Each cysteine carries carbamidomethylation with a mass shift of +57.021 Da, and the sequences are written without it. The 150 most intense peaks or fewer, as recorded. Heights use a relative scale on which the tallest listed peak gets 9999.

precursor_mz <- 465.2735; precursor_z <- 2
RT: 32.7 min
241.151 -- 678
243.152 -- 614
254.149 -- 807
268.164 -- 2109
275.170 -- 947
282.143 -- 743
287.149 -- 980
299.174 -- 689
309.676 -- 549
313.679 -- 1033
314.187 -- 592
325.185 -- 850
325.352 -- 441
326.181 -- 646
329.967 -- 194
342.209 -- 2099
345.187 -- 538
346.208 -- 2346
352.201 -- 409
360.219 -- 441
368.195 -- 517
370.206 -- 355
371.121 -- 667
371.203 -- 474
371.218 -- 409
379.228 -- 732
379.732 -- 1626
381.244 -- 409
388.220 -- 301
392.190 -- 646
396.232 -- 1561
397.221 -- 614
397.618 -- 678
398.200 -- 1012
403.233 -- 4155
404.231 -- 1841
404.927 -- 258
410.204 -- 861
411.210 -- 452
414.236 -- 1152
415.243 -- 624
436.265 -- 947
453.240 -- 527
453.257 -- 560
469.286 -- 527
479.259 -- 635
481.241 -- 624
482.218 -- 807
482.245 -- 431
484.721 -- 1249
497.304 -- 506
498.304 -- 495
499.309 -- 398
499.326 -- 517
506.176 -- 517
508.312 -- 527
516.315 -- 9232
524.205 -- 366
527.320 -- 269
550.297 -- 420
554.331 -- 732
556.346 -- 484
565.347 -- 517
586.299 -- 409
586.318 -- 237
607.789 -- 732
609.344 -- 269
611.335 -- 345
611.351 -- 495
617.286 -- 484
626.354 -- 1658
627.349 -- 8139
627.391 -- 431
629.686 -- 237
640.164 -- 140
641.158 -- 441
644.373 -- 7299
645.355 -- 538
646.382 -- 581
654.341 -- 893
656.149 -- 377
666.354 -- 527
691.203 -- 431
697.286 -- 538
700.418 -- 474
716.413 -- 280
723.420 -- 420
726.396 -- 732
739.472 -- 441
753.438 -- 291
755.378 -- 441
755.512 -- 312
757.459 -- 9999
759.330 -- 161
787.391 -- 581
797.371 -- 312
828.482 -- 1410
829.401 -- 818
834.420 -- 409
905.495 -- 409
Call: TALQLGAGAK
ID confidence: confident, 99%
Elemental formula: C40H72N12O13
Mass error: -1.9 ppm
Backbone bonds with an ion: 6 of 9
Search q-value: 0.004
Source protein: Large ribosomal subunit protein uL3 (rplC, Q9A8V3)
Residues: 52-61
Termini: one end was not made by the enzyme
Order not shown by the fragments: T1-A2, G8-K10
Fragment annotation: 757.459 (y8) | 516.315 (y6) | 627.349 (y7-NH3) | 644.373 (y7) | 403.233 (y5) | 346.208 (y4) | 268.164 (b3-H2O) | 414.236 (b4) | 275.170 (y3) | 379.228 (y8^2) | 299.174 (internal-QLG) | 415.243 (b4 isotope) | 499.326 (a5) | 370.206 (internal-QLGA) | 527.320 (b5)

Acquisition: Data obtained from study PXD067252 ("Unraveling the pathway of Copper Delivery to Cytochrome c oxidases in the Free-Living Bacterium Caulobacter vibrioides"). Species sampled: Caulobacter vibrioides NA1000. Sample details: strain: NA1000; material: whole cells. Proteolysis: trypsin. Instrument | timsTOF Pro.